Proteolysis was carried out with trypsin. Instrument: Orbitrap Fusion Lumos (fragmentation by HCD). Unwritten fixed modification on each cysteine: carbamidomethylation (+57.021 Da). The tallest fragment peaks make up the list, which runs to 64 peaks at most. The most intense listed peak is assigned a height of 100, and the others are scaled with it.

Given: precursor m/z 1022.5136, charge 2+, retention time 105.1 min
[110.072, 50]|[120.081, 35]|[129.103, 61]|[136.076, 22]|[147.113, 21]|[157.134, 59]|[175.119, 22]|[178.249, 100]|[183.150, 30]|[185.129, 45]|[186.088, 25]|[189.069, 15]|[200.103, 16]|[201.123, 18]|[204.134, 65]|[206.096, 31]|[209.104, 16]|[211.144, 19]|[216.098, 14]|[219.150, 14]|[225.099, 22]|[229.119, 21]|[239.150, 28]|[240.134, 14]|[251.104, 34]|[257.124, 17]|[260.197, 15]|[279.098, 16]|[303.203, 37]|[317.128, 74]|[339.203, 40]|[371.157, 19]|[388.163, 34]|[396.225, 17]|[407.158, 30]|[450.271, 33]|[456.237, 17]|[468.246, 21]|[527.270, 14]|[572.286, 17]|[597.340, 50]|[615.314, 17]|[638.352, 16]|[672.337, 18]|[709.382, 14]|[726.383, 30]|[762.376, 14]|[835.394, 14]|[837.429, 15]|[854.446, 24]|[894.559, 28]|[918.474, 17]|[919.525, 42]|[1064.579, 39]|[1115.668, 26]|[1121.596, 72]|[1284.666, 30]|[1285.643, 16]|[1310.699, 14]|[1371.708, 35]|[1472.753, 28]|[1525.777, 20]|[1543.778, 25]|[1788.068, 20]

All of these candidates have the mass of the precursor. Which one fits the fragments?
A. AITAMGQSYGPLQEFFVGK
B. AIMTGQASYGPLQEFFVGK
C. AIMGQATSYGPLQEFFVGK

Option C: AIMGQATSYGPLQEFFVGK.

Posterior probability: 0.99
Peaks accounted for: 317.128 = internal MGQ; 1121.596 = y10; 204.134 = y2; 129.103 = y1-18; 157.134 = a2; 597.340 = y5; 185.129 = b2; 339.203 = internal PLQ; 1064.579 = y9; 303.203 = y3; 120.081 = F immonium; 1371.708 = y12; 388.163 = internal MGQA; 450.271 = y4; 1284.666 = y11; 726.383 = y6; 1472.753 = y13; 1543.778 = y14; 854.446 = y7; 136.076 = Y immonium; 468.246 = internal PLQE; 147.113 = y1; 1525.777 = y14-18; 572.286 = b6; 615.314 = internal PLQEF; 257.124 = internal GQA; 396.225 = internal GPLQ